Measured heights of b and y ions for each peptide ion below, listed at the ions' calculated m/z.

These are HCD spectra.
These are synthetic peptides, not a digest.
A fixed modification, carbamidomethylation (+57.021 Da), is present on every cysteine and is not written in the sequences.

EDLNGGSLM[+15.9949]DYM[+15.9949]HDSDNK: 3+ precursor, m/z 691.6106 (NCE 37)
147.113, 0.40 [y_1] | 245.077, 1.00 [b_2] | 261.156, 0.87 [y_2] | 358.161, 0.08 [b_3] | 463.215, 0.36 [y_4] | 513.203, 0.11 [y_8++]
578.242, 0.35 [y_5] | 644.234, 0.14 [y_10++] | 700.776, 0.06 [y_11++] | 715.301, 0.54 [y_6] | 801.314, 0.07 [y_14++] | 862.336, 0.12 [y_7]
1025.399, 0.15 [y_8] | 1140.426, 0.19 [y_9] | 1287.462, 0.10 [y_10]

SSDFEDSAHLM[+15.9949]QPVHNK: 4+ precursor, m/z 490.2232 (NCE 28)
131.081, 0.01 [y_2++] | 147.113, 0.08 [y_1] | 175.071, 0.46 [b_2] | 261.156, 0.18 [y_2] | 290.098, 0.14 [b_3] | 297.672, 0.07 [y_5++]
398.215, 0.25 [y_3] | 426.552, 0.04 [y_11+++] | 435.219, 0.02 [y_7++] | 464.894, 0.05 [y_12+++] | 491.761, 0.04 [y_8++] | 497.283, 0.05 [y_4]
556.931, 0.21 [y_14+++] | 560.290, 0.16 [y_9++] | 594.336, 0.31 [y_5] | 595.809, 0.09 [y_10++] | 624.284, 0.04 [y_16+++] | 639.325, 0.26 [y_11++]
696.838, 0.95 [y_12++] | 722.394, 0.04 [y_6] | 761.359, 1.00 [y_13++] | 834.894, 0.16 [y_14++] | 869.430, 0.09 [y_7] | 892.407, 0.03 [y_15++]
982.514, 0.06 [y_8] | 1119.573, 0.03 [y_9]

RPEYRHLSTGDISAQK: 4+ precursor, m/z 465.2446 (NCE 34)
147.113, 0.14 [y_1] | 217.124, 0.01 [y_4++] | 254.161, 0.04 [b_2] | 275.171, 0.07 [y_2] | 346.208, 0.11 [y_3] | 347.186, 0.05 [b_8+++]
351.688, 0.04 [b_5++] | 383.204, 0.05 [b_3] | 420.217, 0.21 [b_6++] | 433.241, 0.45 [y_4] | 438.218, 0.07 [b_11+++] | 476.759, 0.10 [b_7++]
520.275, 0.06 [b_8++] | 546.325, 0.08 [y_5] | 570.799, 0.03 [b_9++] | 599.310, 0.09 [b_10++] | 656.823, 1.00 [b_11++] | 661.352, 0.08 [y_6]
702.368, 0.04 [b_5] | 713.365, 0.02 [b_12++] | 718.373, 0.04 [y_7] | 756.881, 0.02 [b_13++]

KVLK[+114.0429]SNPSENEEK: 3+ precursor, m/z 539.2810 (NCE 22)
147.113, 0.02 [y_1] | 228.171, 0.04 [b_2] | 276.155, 0.05 [y_2] | 292.200, 0.03 [b_4++] | 335.716, 0.02 [b_5++] | 341.255, 0.14 [b_3]
392.737, 0.35 [b_6++] | 416.688, 1.00 [y_7++] | 441.264, 0.06 [b_7++] | 473.709, 0.06 [y_8++] | 484.780, 0.10 [b_8++] | 517.225, 0.03 [y_9++]
519.241, 0.06 [y_4] | 549.301, 0.03 [b_9++] | 583.393, 0.05 [b_4] | 606.323, 0.01 [b_10++] | 638.294, 0.06 [y_10++] | 648.284, 0.19 [y_5]
670.425, 0.05 [b_5] | 670.844, 0.08 [b_11++] | 694.836, 0.10 [y_11++] | 735.316, 0.15 [y_6] | 744.370, 0.13 [y_12++] | 784.468, 0.34 [b_6]
832.368, 0.89 [y_7] | 946.411, 0.02 [y_8] | 1033.443, 0.04 [y_9]

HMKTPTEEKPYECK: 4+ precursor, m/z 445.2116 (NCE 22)
249.628, 0.14 [b_4++] | 269.107, 0.19 [b_2] | 298.155, 0.05 [b_5++] | 307.143, 0.19 [y_2] | 348.655, 0.48 [y_5++] | 393.866, 0.10 [b_10+++]
397.202, 0.29 [b_3] | 413.200, 0.10 [b_7++] | 427.532, 1.00 [y_10+++] | 448.220, 0.10 [b_11+++] | 461.215, 0.14 [y_11+++] | 477.223, 0.10 [y_7++]
477.721, 0.14 [b_8++] | 491.234, 0.19 [b_12+++] | 498.249, 0.14 [b_4] | 503.913, 0.10 [y_12+++] | 541.769, 0.38 [b_9++] | 544.578, 0.19 [b_13+++]
547.593, 0.29 [y_13+++] | 592.269, 0.33 [y_9++] | 599.249, 0.10 [y_4] | 640.795, 0.43 [y_10++] | 691.319, 0.05 [y_11++] | 696.302, 0.19 [y_5]

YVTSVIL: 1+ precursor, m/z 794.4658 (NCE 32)
245.186, 0.20 [y_2] | 263.139, 1.00 [b_2] | 364.187, 0.36 [b_3] | 451.219, 0.37 [b_4] | 550.287, 0.17 [b_5] | 663.371, 0.03 [b_6]

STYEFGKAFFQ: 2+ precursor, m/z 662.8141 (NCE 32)
147.076, 0.90 [y_1] | 189.087, 0.34 [b_2] | 294.145, 0.53 [y_2] | 352.150, 0.10 [b_3] | 441.213, 0.06 [y_3] | 481.193, 0.21 [b_4]
512.250, 0.08 [y_4] | 640.345, 0.16 [y_5] | 697.367, 0.75 [y_6] | 813.378, 0.07 [b_7] | 844.435, 1.00 [y_7] | 884.415, 0.19 [b_8]
973.478, 0.29 [y_8] | 1031.483, 0.14 [b_9] | 1136.541, 0.21 [y_9]